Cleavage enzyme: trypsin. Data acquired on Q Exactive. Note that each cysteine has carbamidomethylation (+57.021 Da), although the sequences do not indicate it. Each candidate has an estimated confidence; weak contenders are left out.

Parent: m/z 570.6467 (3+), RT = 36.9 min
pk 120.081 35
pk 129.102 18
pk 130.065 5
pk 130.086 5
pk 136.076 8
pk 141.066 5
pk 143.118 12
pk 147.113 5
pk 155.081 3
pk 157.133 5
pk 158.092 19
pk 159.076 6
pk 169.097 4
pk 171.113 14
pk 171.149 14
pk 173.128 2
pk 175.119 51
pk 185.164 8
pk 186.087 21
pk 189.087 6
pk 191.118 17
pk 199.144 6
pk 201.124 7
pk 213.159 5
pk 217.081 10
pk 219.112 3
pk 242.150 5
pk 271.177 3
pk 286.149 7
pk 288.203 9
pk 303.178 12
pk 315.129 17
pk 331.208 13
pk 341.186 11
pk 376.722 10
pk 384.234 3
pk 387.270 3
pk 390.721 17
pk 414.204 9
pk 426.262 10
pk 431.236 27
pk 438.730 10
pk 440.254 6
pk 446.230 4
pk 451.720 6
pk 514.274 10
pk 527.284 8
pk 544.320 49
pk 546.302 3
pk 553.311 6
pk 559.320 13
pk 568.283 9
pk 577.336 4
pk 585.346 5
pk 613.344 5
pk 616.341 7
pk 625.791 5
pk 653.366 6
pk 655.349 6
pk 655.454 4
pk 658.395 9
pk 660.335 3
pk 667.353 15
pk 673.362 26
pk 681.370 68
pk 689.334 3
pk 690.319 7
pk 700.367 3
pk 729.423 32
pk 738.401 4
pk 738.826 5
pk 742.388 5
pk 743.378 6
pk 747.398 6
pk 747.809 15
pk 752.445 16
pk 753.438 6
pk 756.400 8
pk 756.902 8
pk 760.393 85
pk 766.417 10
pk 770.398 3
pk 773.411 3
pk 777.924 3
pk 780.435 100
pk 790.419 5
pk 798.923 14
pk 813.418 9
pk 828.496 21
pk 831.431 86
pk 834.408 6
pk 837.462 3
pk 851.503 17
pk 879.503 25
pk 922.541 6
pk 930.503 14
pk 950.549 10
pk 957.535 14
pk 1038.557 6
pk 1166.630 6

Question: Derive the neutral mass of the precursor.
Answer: In daltons, 1708.918, from (m/z − 1.00728) × 3.

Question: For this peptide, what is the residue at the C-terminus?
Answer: The residue is arginine (R).

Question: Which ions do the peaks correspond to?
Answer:
m/z 175.119: y1 +R
m/z 303.178: y2 +Q
m/z 431.236: y3 +Q
m/z 544.320: y4 +L
m/z 673.362: y5 +E
m/z 760.393: y6 +S
m/z 831.431: y7 +A
m/z 930.503: y8 +V
m/z 798.923: y15²⁺
m/z 171.113: b2 +IG
m/z 384.234: b4 +GR
m/z 681.370: b7 +PAE
m/z 341.186: b7²⁺
m/z 780.435: b8 +V
m/z 390.721: b8²⁺
m/z 879.503: b9 +V
m/z 440.254: b9²⁺
m/z 950.549: b10 +A
m/z 158.092: y1-NH3
m/z 286.149: y2-NH3
m/z 655.349: y5-H2O
m/z 742.388: y6-H2O
m/z 813.418: y7-H2O
m/z 790.419: y15-NH3²⁺
m/z 143.118: a2
m/z 752.445: a8
m/z 851.503: a9
m/z 922.541: a10
m/z 141.066: internal-AS-H2O
m/z 159.076: internal-AS
m/z 169.097: internal-PA
m/z 171.149: internal-VV-CO
m/z 189.087: internal-SE-CO
m/z 199.144: internal-VV
m/z 217.081: internal-SE
m/z 242.150: internal-LQ

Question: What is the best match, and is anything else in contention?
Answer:
* IGGRPAEVVASELQQR (99%)

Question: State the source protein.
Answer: ABC transporter, ATP-binding protein (FRAAL6034, Q0RD16), residues 77 to 92.

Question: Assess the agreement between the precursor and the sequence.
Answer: Using the theoretical m/z of 570.6480, one obtains an error of -2.2 ppm.